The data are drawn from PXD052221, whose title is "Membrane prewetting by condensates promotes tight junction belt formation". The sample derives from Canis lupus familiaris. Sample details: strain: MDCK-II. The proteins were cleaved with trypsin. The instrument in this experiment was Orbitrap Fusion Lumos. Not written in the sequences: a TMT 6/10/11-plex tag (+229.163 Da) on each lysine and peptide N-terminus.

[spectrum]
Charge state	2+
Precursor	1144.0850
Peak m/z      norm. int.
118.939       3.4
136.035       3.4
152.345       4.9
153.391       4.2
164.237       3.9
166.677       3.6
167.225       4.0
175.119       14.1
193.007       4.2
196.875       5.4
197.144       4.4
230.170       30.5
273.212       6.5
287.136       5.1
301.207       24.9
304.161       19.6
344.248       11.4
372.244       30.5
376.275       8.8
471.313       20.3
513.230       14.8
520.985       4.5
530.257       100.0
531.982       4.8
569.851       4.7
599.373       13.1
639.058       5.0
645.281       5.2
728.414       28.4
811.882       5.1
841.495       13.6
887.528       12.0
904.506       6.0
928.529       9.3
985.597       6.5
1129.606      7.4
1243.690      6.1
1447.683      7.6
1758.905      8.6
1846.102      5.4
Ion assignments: 175.119 y1, 230.170 tag ion, 273.212 a1, 287.136 y2-NH3, 301.207 b1, 304.161 y2, 344.248 a2, 372.244 b2, 471.313 b3, 513.230 y4-NH3, 530.257 y4, 599.373 b4, 645.281 y5, 728.414 b5, 841.495 b6, 928.529 b7, 1129.606 b9
First choice: AAVQELSSNILASEDPEER [0.99]
Modifications: only the fixed ones | Calculated monoisotopic mass: 2286.1542 Da | Mass error: +0.5 ppm | Share of listed intensity explained: 74% | Bond coverage: 12 of 18 | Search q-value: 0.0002